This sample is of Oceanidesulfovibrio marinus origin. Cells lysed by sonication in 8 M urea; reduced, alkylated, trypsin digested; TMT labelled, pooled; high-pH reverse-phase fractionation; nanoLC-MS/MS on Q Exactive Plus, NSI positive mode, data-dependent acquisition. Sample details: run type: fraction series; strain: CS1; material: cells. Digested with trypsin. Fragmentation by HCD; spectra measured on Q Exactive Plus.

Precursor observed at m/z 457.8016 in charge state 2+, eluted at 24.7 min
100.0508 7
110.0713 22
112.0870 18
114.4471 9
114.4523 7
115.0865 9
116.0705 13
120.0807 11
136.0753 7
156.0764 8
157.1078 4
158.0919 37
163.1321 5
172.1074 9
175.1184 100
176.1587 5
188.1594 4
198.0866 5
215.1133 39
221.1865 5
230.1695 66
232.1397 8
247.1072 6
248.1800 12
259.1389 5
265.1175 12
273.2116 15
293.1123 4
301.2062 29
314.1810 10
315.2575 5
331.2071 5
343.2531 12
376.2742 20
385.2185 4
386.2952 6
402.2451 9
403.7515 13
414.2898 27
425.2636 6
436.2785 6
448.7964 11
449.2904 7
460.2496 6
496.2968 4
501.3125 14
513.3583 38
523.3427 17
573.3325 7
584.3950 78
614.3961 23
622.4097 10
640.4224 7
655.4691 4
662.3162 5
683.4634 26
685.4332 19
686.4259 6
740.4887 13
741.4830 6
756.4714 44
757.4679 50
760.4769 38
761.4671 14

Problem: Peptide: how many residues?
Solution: 7 residues.

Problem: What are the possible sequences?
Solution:
  [TMT6plex]-ALVAVGR	near certain

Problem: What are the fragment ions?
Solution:
ion	m/z
y1	175.1184
b4	584.3950
whole tag	230.1695
y2-NH3	215.1133
b3	513.3583
y1-NH3	158.0919
b1	301.2062
b2	414.2898
b5	683.4634
y6	614.3961
imm R-NH3	112.0870
a1	273.2116
y5	501.3125
b6	740.4887
parent-H2O^2	448.7964
y3-NH3	314.1810
y4	402.2451
y2	232.1397
parent-NH3^2	449.2904
a2	386.2952
y3	331.2071
y1-H2O	157.1078
y4-NH3	385.2185
a5	655.4691